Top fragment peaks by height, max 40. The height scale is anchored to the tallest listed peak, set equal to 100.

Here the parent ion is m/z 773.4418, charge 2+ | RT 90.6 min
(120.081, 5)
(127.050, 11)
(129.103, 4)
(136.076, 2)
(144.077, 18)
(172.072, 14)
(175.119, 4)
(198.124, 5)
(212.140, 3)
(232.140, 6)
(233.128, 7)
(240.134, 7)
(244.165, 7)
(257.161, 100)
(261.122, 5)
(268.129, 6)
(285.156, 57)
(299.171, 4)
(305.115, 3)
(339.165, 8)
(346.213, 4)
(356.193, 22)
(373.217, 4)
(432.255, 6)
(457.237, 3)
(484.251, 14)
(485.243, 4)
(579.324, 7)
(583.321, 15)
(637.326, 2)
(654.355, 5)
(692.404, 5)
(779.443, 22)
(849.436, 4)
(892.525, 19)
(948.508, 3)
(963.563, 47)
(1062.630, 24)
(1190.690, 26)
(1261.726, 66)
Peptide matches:
* [+57.0215]-NIAQVAISLFSLGR (85%)
Molecular formula: C69H116N20O20
Calculated monoisotopic mass: 1544.8675 Da
Mass error: +1.0 ppm
Explained intensity: 87%
Taxon: Psylliodes chrysocephalus
Observed mass: 1544.869 Da
Annotation: 257.161 is a2, 1261.726 is y12, 285.156 is b2, 963.563 is y9, 1190.690 is y11, 1062.630 is y10, 779.443 is y7, 356.193 is b3, 892.525 is y8, 144.077 is a1, 583.321 is b5, 484.251 is b4, 172.072 is b1, 339.165 is b3-NH3, 579.324 is y5, 232.140 is y2, 432.255 is y4, 268.129 is b2-NH3, 654.355 is b6, 692.404 is y6, 120.081 is imm. F, 175.119 is y1, 299.171 is AQV internal, 637.326 is b6-NH3

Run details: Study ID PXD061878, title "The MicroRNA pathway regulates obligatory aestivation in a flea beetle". Sample species: Psylliodes chrysocephalus. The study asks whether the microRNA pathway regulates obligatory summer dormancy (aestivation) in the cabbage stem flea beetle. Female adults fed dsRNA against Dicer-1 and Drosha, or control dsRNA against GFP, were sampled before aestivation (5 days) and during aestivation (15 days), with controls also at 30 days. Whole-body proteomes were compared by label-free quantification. Conditions of this sample: material: whole body, adult females (pool of 4). Digestion protease: trypsin. Setup: Q Exactive, HCD.